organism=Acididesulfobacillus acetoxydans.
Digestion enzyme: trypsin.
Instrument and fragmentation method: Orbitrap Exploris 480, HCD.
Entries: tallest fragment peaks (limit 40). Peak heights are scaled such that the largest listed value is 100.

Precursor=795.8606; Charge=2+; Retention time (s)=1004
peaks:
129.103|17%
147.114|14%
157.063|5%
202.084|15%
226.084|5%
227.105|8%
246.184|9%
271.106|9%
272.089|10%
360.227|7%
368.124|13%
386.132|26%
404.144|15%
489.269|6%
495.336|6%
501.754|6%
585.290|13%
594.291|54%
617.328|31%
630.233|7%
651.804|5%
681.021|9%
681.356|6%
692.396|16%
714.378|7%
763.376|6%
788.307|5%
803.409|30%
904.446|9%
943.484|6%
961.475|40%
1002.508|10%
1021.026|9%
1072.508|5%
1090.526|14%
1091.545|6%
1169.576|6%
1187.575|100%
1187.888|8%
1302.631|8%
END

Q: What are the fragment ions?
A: 147.114 -> y1+ | 246.184 -> y2+ | 360.227 -> y3+ | 489.269 -> y4+ | 617.328 -> y6+ | 803.409 -> y7+ | 904.446 -> y8+ | 961.475 -> y9+ | 1090.526 -> y10+ | 1187.575 -> y11+ | 594.291 -> y11++ | 651.804 -> y12++ | 202.084 -> b3+ | 404.144 -> b5+ | 630.233 -> b7+ | 788.307 -> b9+ | 129.103 -> y1-H2O+ | 1072.508 -> y10-H2O+ | 1169.576 -> y11-H2O+ | 585.290 -> y11-H2O++ | 271.106 -> b4-H2O+ | 386.132 -> b5-H2O+ | 227.105 -> PE internal

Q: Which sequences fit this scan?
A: GGSSDPEGTWGAENVK
Probability correct: 0.99

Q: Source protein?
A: Acetoacetate-CoA ligase/acetate-CoA ligase (DEACI_0118, A0A8S0WDS1), residues 273 to 288.